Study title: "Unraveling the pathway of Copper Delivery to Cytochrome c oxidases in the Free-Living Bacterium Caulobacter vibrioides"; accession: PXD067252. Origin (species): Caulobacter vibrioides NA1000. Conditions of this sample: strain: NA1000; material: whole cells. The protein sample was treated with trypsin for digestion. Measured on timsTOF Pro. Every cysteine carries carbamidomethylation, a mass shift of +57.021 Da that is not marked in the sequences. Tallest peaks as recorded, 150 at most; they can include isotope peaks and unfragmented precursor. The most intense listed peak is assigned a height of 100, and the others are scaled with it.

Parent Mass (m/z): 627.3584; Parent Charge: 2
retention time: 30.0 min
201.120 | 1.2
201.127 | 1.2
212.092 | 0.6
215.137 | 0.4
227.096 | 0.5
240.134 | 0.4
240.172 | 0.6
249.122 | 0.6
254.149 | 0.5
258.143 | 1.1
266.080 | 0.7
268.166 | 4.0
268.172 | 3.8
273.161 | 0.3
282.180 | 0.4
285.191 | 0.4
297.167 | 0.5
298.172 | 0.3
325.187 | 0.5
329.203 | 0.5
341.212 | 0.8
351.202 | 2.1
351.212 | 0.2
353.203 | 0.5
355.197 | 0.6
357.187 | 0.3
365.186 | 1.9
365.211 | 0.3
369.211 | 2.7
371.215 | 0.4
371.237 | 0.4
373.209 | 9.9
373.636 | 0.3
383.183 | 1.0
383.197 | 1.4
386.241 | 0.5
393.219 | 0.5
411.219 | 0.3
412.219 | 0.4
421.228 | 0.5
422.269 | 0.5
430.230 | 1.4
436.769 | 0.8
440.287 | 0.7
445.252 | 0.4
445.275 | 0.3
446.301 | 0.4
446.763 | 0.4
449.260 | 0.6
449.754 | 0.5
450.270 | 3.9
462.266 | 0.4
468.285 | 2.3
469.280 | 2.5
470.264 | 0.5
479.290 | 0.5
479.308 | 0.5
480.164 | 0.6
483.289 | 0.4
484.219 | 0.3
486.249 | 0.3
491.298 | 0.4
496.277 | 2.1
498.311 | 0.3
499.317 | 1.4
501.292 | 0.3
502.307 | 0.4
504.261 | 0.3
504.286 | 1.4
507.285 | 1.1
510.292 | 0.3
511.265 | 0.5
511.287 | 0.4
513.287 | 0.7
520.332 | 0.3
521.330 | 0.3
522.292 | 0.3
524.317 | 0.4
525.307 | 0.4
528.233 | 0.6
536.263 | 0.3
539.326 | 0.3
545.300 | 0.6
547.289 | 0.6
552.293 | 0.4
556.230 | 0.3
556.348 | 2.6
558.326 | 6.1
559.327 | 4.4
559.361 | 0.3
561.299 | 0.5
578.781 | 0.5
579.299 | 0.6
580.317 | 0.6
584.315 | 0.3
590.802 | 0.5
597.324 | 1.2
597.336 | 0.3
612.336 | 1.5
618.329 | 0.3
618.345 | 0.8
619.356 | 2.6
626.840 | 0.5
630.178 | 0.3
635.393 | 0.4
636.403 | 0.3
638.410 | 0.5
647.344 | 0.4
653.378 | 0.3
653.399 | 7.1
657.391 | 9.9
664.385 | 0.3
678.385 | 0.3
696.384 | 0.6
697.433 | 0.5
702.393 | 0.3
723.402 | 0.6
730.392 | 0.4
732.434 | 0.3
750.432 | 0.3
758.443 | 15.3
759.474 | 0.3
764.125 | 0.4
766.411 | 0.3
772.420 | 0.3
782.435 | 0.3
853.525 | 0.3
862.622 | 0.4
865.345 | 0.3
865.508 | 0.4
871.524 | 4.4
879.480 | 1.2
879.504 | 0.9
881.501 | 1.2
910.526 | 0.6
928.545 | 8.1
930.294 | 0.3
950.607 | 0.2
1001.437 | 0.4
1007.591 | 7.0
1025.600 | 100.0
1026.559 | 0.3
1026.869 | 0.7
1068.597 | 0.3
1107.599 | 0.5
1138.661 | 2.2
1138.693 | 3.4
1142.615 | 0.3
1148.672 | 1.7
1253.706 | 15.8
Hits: {"DLPGLTVGKPEK": "99%"}
Formula: C56H96N14O18 | Share of listed intensity explained: 73% | Cleavages seen: 9 of 11 | Protein: Acyl-CoA dehydrogenase, short-chain specific (CCNA_00436, A0A0H3C4N6) | Observed mass: 1252.702 Da | Residues the ladder does not order: G8-K9, P10-E11
Fragment ions:
201.12 a2
215.14 internal LT
258.14 y2-H2O
268.17 internal LPG
285.19 internal VGK
329.20 y6++
355.20 y3-H2O
365.19 b4-H2O
369.21 internal PGLT
371.22 y7-NH3++
373.21 y3
383.20 b4
386.24 internal TVGK
412.22 internal GKPE
468.29 a5
483.29 y4-H2O
496.28 b5
525.31 internal PGLTVG
545.30 b11-H2O++
558.33 y5
559.33 y5 13C
597.32 b6
618.35 prec-H2O++
657.39 y6
678.39 b7-H2O
696.38 b7
758.44 y7
853.53 y8-H2O
871.52 y8
881.50 b9
910.53 y9-H2O
928.55 y9
1007.59 y10-H2O
1025.60 y10
1107.60 b11
1138.69 y11
1253.71 prec